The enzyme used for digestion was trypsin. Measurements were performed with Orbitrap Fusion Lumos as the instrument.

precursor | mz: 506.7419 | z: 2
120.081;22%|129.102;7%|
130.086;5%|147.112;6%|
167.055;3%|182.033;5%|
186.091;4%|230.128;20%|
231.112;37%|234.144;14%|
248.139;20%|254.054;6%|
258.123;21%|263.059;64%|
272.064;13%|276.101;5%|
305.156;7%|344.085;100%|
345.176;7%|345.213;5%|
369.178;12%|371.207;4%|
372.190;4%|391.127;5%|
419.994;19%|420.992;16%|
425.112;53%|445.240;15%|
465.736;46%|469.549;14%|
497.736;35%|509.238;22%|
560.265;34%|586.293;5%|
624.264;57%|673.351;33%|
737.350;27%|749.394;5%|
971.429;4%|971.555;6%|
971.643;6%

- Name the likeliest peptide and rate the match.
  QFIDM[+15.9949]QSK, near certain

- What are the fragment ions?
  147.11 y1 | 234.14 y2 | 509.24 y4 | 624.26 y5 | 737.35 y6 | 369.18 y6++ | 129.10 y1-H2O | 130.09 y1-NH3 | 345.18 y3-NH3 | 445.24 y4-CH4SO | 560.27 y5-CH4SO | 673.35 y6-CH4SO | 258.12 b2-H2O | 371.21 b3-H2O | 372.19 b3-NH3 | 248.14 a2 | 497.74 p-H2O++ | 391.13 DM[+15.9949]Q internal | 120.08 imm. F

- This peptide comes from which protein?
  Kinesin-like protein (SS50377_10194, V6M085), residues 376 to 383.

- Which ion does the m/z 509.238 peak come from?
  m/z: 509.238 | Ion: y4 | Description: the last 4 residues (MQSK), charge 1+

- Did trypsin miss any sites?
  Zero missed sites.

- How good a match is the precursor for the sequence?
  By calculation the m/z is 506.7420, which means an error of -0.3 ppm.